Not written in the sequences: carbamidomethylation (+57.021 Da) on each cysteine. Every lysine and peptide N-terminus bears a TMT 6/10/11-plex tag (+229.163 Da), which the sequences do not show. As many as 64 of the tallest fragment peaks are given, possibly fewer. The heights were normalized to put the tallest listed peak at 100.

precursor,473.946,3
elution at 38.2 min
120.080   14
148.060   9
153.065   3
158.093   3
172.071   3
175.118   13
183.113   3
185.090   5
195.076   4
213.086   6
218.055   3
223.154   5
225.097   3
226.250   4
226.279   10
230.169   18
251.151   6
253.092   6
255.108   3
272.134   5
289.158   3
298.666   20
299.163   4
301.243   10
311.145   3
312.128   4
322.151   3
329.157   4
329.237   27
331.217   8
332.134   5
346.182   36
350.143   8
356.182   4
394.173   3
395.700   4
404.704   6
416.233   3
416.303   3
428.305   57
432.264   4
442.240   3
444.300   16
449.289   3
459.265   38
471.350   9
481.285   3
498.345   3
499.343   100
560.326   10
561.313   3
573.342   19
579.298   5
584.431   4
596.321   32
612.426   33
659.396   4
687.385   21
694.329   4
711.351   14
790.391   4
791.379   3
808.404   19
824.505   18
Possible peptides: {"VVALPDHLGNR": 0.99}
Elemental formula: C60[13C]4H107N18[15N]O17 | Backbone bonds with an ion: 10 of 10 | Protein: Telomere length regulation protein TEL2 homolog (TELO2, Q9Y4R8) | Location: 160-170 | Observed mass: 1418.816 Da
Fragment assignments:
158.093	y(1)-NH3+
172.071	int GN
175.118	y(1)+
185.090	int PD-CO
213.086	int PD
223.154	int HL-CO
225.097	int DH-CO
230.169	whole tag
251.151	int HL
253.092	int DH
272.134	y(2)-NH3+
289.158	y(2)+
298.666	y(5)++
301.243	a(1)+
329.157	y(3)-NH3+
329.237	b(1)+
346.182	y(3)+
350.143	int PDH
356.182	y(6)++
395.700	y(7)-H2O++
404.704	y(7)++
428.305	b(2)+
442.240	y(4)-NH3+
459.265	y(4)+
471.350	a(3)+
481.285	b(7)++
499.343	b(3)+
579.298	y(5)-NH3+
584.431	a(4)+
596.321	y(5)+
612.426	b(4)+
694.329	y(6)-NH3+
711.351	y(6)+
790.391	y(7)-H2O+
791.379	y(7)-NH3+
808.404	y(7)+
824.505	b(6)+

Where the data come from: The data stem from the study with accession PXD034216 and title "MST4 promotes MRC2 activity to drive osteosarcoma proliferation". The sample comes from Homo sapiens. The protease here was trypsin. Setup: Orbitrap Fusion, HCD.